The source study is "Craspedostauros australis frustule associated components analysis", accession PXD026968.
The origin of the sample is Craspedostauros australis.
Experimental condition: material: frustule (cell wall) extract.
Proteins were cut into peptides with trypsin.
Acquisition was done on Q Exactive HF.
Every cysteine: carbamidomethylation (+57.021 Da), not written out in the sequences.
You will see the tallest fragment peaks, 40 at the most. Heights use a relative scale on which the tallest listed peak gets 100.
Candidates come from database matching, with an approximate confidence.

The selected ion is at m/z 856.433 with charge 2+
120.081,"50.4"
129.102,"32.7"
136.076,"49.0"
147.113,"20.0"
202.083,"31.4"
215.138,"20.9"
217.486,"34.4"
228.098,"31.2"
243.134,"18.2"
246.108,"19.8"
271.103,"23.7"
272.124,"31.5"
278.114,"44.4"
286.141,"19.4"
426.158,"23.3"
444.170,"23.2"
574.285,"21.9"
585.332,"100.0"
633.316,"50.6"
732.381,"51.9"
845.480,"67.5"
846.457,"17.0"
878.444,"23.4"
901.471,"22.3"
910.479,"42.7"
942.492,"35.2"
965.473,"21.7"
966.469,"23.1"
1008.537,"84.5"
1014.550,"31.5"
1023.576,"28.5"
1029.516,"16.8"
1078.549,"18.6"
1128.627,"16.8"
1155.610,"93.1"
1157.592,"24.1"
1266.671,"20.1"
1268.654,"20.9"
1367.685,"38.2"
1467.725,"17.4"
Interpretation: GDVGDIFYIVNEGSVK (99%)
Mods: none
Elemental formula: C77H118N18O26
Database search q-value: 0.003
Protein: Cyclic nucleotide-binding domain-containing protein (CAUS1442_LOCUS9933, A0A7R9ZMX4)
Taxon: Craspedostauros australis
Assigned peaks:
120.081,"50.4" immonium F
129.102,"32.7" y1-H2O
136.076,"49.0" immonium Y
147.113,"20.0" y1
202.083,"31.4" unknown
215.138,"20.9" unknown
217.486,"34.4" unknown
228.098,"31.2" unknown
243.134,"18.2" unknown
246.108,"19.8" unknown
271.103,"23.7" unknown
272.124,"31.5" b3
278.114,"44.4" unknown
286.141,"19.4" GDI internal
426.158,"23.3" b5-H2O
444.170,"23.2" b5
574.285,"21.9" unknown
585.332,"100.0" unknown
633.316,"50.6" y6
732.381,"51.9" y7
845.480,"67.5" y8
846.457,"17.0" unknown
878.444,"23.4" unknown
901.471,"22.3" unknown
910.479,"42.7" unknown
942.492,"35.2" unknown
965.473,"21.7" unknown
966.469,"23.1" unknown
1008.537,"84.5" y9
1014.550,"31.5" unknown
1023.576,"28.5" unknown
1029.516,"16.8" unknown
1078.549,"18.6" unknown
1128.627,"16.8" unknown
1155.610,"93.1" y10
1157.592,"24.1" unknown
1266.671,"20.1" unknown
1268.654,"20.9" unknown
1367.685,"38.2" unknown
1467.725,"17.4" unknown